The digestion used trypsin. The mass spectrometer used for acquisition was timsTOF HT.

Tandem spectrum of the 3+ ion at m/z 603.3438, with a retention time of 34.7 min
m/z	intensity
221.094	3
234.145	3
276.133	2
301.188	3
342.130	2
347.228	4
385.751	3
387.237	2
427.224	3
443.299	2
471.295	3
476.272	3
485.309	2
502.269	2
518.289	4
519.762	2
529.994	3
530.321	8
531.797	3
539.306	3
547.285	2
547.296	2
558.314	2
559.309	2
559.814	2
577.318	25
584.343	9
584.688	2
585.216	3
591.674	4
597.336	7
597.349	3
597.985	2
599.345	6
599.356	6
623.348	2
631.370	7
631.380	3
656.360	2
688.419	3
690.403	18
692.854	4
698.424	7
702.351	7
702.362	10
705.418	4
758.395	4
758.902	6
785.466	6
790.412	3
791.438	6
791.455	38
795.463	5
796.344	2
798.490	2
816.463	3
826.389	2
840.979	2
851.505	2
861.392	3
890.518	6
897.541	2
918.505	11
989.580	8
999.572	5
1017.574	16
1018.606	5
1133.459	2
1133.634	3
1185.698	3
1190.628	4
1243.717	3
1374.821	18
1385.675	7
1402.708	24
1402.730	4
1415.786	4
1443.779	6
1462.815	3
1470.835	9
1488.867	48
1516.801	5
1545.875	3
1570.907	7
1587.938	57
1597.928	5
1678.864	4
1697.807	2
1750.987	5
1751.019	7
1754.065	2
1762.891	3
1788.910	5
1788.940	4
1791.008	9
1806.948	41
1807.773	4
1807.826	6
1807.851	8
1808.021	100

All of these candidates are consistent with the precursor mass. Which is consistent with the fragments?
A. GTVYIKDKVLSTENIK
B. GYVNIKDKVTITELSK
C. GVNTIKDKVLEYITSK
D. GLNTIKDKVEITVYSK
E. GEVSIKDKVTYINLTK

Selected: B, GYVNIKDKVTITELSK. Matched b and y ions per candidate: 1 for A, 20 for B, 3 for C, 3 for D and 2 for E.

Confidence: 99%
Ions assigned: 221.094 = b_2 | 234.145 = y_2 | 347.228 = y_3 | 471.295 = internal KDKV | 476.272 = y_4 | 485.309 = internal IKDK | 547.285 = b_5 | 558.314 = y_10-H2O^2 | 559.309 = y_5-H2O | 559.814 = b_10^2 | 577.318 = y_5 | 597.336 = prec-H2O^3 | 631.370 = y_11^2 | 690.403 = y_6 | 785.466 = y_14-H2O^2 | 790.412 = b_7 | 791.455 = y_7 | 890.518 = y_8 | 918.505 = b_8 | 989.580 = a_9 | 999.572 = b_9-H2O | 1017.574 = b_9 | 1018.606 = y_9 | 1133.634 = y_10 | 1243.717 = y_11-H2O | 1374.821 = y_12 | 1443.779 = b_13-H2O | 1470.835 = y_13-H2O | 1488.867 = y_13 | 1570.907 = y_14-NH3 | 1587.938 = y_14 | 1750.987 = y_15 | 1808.021 = prec